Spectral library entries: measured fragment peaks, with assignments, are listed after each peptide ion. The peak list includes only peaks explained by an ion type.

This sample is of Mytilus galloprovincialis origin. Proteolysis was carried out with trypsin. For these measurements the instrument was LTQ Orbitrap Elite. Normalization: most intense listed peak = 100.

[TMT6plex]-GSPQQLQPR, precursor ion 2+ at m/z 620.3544
101.071; 24.2 [immonium Q]
158.093; 17.9 [y1-NH3]
175.120; 33.6 [y1]
230.170; 100.0 [tag ion]
255.146; 38.9 [y2-NH3]
272.171; 29.4 [y2]
287.191; 15.9 [b1]
346.229; 34.0 [a2]
374.223; 60.4 [b2]
571.341; 34.4 [a4]
599.338; 53.2 [b4]
699.399; 29.2 [a5]
727.397; 64.9 [b5]
866.484; 35.3 [y7]
Chance of being right: 99%

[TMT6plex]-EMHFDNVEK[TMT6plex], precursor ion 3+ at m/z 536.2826
110.071; 75.0 [immonium H]
120.081; 100.0 [immonium F]
230.077; 4.5 [internal DN]
230.170; 42.9 [tag ion]
263.102; 6.0 [internal FD]
331.217; 11.6 [a1]
359.213; 50.6 [b1]
376.276; 25.3 [y1]
462.258; 14.5 [a2]
487.308; 6.5 [y2-H2O]
490.253; 84.8 [b2]
505.318; 32.9 [y2]
599.317; 24.5 [a3]
627.312; 34.9 [b3]
718.428; 6.1 [y4]
833.455; 6.6 [y5]
889.407; 5.8 [b5]
Chance of being right: 99%

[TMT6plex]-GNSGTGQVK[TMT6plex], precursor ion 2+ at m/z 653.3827
230.171; 100.0 [tag ion]
259.198; 12.3 [a1]
287.193; 8.8 [b1]
373.240; 6.1 [a2]
376.276; 33.3 [y1]
401.234; 19.9 [b2]
460.274; 15.8 [a3]
475.343; 17.8 [y2]
488.266; 20.1 [b3]
517.296; 5.3 [a4]
545.290; 8.1 [b4]
603.404; 9.7 [y3]
618.340; 19.0 [a5]
646.338; 11.4 [b5]
660.426; 14.8 [y4]
703.358; 14.7 [b6]
761.475; 7.1 [y5]
803.424; 36.4 [a7]
818.495; 20.3 [y6]
831.417; 52.0 [b7]
930.493; 23.4 [b8]
1019.572; 13.2 [y8]
1305.754; 16.1 [p]
Chance of being right: 99%

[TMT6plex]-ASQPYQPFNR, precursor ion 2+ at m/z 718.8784
101.071; 10.9 [immonium Q]
120.080; 11.9 [immonium F]
136.076; 19.8 [immonium Y]
158.093; 11.3 [y1-NH3]
175.119; 41.1 [y1]
230.170; 90.9 [tag ion]
272.135; 21.3 [y2-NH3]
273.212; 16.4 [a1]
301.207; 28.4 [b1]
388.238; 23.5 [b2]
389.181; 23.5 [internal QPY]
488.302; 21.1 [a3]
516.256; 23.5 [y4-NH3]
516.297; 100.0 [b3]
533.281; 29.7 [y4]
613.351; 10.4 [b4]
748.417; 13.8 [a5]
776.417; 11.3 [b5]
921.456; 35.4 [y7]
Chance of being right: 99%

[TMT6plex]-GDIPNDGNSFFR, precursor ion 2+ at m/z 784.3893
120.081; 45.0 [immonium F]
158.092; 19.3 [y1-NH3]
175.119; 34.8 [y1]
230.170; 42.3 [tag ion]
287.191; 11.8 [b1]
305.160; 16.4 [y2-NH3]
327.129; 11.2 [internal PND]
402.218; 100.0 [b2]
487.305; 27.3 [a3]
515.303; 55.9 [b3]
556.290; 9.1 [y4]
727.352; 59.2 [y6]
1053.472; 23.0 [y9]
1166.545; 21.4 [y10]
Chance of being right: 99%